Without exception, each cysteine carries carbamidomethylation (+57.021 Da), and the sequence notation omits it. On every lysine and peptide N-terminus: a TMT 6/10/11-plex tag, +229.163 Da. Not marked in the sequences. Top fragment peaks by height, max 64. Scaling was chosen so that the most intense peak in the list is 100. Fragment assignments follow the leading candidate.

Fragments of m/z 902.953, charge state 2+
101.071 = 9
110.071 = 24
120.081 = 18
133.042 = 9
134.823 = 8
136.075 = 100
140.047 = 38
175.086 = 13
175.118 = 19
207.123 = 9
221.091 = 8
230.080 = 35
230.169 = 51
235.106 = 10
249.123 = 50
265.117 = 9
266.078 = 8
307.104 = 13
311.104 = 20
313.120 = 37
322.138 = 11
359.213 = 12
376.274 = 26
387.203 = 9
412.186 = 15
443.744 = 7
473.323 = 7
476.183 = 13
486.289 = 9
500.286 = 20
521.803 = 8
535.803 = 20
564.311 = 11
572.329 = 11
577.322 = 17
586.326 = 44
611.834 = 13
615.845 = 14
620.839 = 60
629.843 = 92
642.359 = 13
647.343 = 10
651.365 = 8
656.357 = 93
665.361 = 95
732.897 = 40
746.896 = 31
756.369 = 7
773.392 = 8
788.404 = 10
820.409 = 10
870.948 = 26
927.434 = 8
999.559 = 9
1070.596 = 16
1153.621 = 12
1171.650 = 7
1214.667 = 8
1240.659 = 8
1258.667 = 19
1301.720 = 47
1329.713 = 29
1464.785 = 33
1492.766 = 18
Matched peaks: 313.120 (y2) | 476.183 (y3) | 359.213 (b1) | 773.392 (b4) | 999.559 (b6) | 500.286 (b6++) | 1070.596 (b7) | 535.803 (b7++) | 1171.650 (b8) | 586.326 (b8++) | 1258.667 (b9) | 629.843 (b9++) | 1329.713 (b10) | 665.361 (b10++) | 1492.766 (b11) | 746.896 (b11++) | 820.409 (b12++) | 249.123 (y2-CH4SO) | 412.186 (y3-CH4SO) | 756.369 (b4-NH3) | 1153.621 (b8-H2O) | 577.322 (b8-H2O++) | 1240.659 (b9-H2O) | 620.839 (b9-H2O++) | 656.357 (b10-H2O++) | 1301.720 (a10) | 1464.785 (a11) | 870.948 (prec-CH4SO++) | 235.106 (internal-AY) | 311.104 (internal-YM(ox)) | 322.138 (internal-SAY) | 120.081 (imm. F) | 136.075 (imm. Y) | 230.169 (whole tag)
Peptide matches:
1. EREELLATSAYM(ox)F (firm, 99%)
Mods: oxidation on M12 | Elemental formula: C77[13C]4H126N17[15N]O26S | Calculated mass: 1803.8916 Da | Explained intensity: 72% | Cleavages seen: 9 of 12 | Source protein: Propionyl-CoA carboxylase alpha chain, mitochondrial (NEMVEDRAFT_v1g171935, A7SLP5) | Precursor neutral mass: 1803.891 Da | Cleavage: one end was not made by the enzyme | Residues whose order the peaks leave open: R2-E4

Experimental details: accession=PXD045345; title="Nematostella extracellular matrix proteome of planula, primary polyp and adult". The sample under study is from Nematostella vectensis. The sample: material: decellularized mesoglea (extracellular matrix). The enzyme used for digestion was trypsin. The mass spectrometer used for acquisition was Q Exactive.